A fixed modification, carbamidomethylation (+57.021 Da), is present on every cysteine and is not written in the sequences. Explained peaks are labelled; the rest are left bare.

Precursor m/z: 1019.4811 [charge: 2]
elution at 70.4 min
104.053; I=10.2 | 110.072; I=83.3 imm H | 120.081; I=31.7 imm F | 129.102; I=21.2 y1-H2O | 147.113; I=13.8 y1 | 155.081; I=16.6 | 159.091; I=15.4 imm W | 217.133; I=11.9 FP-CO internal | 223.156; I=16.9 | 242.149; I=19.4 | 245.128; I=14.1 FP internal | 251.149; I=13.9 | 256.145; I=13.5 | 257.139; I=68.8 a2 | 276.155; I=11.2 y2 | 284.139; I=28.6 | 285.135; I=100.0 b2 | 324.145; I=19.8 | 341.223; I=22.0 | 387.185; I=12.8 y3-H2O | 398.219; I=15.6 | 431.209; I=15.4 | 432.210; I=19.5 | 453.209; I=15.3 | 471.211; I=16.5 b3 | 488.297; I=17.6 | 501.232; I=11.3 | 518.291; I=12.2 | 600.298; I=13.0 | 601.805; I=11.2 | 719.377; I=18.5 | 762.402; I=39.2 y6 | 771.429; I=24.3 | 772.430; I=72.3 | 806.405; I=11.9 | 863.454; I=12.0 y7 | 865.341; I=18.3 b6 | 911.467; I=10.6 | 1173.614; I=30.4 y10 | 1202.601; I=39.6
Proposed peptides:
  HFWSCFPVNTPFLEEK	almost certain
Modified residues: only the fixed ones
Calculated monoisotopic mass: 2036.9455 Da
Matched intensity: 52%
Bonds covered: 7 of 15
From protein: General transcription factor IIH subunit 1 (GTF2H1, P32780)
Protein positions: 474-489
Organism: Homo sapiens
Residues the ladder does not order: H1-F2, S4-F6, P7-N9, P11-E14

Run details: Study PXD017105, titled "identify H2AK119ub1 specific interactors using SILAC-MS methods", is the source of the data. Taxonomy: Homo sapiens. Sample details: strain: HEK293T; material: nuclear extract pull-down; extract: mononucleosome pull-down, in-gel digest; bait: H2AK119ub1 mononucleosome and unmodified H2A mononucleosome mixed. Proteolysis: trypsin. How were the spectra acquired? On Q Exactive, using HCD.